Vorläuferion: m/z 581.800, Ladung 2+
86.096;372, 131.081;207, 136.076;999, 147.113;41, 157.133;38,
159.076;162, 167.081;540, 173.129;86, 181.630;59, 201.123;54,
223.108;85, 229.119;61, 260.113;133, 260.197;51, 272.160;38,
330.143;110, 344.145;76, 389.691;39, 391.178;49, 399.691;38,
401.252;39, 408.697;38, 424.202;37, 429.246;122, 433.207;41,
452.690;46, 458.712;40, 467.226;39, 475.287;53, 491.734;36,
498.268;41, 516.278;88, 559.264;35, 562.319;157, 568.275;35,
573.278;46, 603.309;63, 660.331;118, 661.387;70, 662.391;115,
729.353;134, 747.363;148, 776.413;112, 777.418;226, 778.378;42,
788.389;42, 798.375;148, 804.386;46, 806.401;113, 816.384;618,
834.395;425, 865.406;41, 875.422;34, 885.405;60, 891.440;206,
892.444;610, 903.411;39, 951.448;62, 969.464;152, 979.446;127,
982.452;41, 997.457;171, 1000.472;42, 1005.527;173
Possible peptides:
1. SAIDDVSSQLK	secure, 98%
Formula: C48H83N13O20
Theoretical neutral mass: 1161.5877 Da
Matched intensity: 18%
Cleavages seen: 8 of 10
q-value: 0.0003
Measured neutral mass: 1161.585 Da
Specificity: one end was not made by the enzyme
Peaks accounted for: 147.113 y1 +K, 260.197 y2 +L, 475.287 y4 +SQ, 562.319 y5 +S, 661.387 y6 +V, 776.413 y7 +D, 891.440 y8 +D, 159.076 b2 +SA, 272.160 b3 +I, 903.411 b9, 131.081 a2, 86.096 Imm-L/I

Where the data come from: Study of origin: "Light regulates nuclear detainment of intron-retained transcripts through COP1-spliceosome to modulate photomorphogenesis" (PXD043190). organism=Arabidopsis thaliana. The digestion used trypsin. Peptides were fragmented with HCD and the spectra were recorded on Orbitrap Fusion.